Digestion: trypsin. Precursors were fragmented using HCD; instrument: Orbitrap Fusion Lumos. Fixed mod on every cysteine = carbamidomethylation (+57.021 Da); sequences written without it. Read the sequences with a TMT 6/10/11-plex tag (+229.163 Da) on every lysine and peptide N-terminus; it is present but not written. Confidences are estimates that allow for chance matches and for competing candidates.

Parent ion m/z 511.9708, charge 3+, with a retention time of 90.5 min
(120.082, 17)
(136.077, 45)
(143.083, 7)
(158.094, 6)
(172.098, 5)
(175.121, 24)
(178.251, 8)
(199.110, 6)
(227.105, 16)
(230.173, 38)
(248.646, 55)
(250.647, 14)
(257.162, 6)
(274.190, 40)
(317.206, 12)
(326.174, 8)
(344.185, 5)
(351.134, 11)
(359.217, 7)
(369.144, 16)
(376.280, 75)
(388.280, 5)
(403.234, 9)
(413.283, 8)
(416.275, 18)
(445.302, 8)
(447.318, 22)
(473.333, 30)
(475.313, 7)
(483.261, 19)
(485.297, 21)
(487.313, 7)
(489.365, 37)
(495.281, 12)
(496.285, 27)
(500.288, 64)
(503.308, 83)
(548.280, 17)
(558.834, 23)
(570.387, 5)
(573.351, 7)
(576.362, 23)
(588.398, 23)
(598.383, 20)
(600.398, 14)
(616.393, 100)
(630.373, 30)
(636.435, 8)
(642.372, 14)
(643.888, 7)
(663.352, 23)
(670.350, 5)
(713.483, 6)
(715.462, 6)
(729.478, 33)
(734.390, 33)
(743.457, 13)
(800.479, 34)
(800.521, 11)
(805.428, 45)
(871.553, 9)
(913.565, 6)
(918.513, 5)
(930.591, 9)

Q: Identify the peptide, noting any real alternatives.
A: SVSIIAAYPEVR (confident)

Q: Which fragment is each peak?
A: {"immonium Y": 136.077, "internal AA": 143.083, "y1-17": 158.094, "y1": 175.121, "internal PE-28": 199.110, "internal PE": 227.105, "cleaved tag": 230.173, "y4^2": 250.647, "y2-17": 257.162, "y2": 274.190, "b1": 317.206, "internal PEV": 326.174, "a2": 388.280, "y3": 403.234, "b2": 416.275, "a3": 475.313, "y4-17": 483.261, "b3-18": 485.297, "y4": 500.288, "b3": 503.308, "a4": 588.398, "b4-18": 598.383, "b4": 616.393, "y5": 663.352, "b5": 729.478, "y6": 734.390, "b6": 800.521, "y7": 805.428, "b7": 871.553, "y8": 918.513}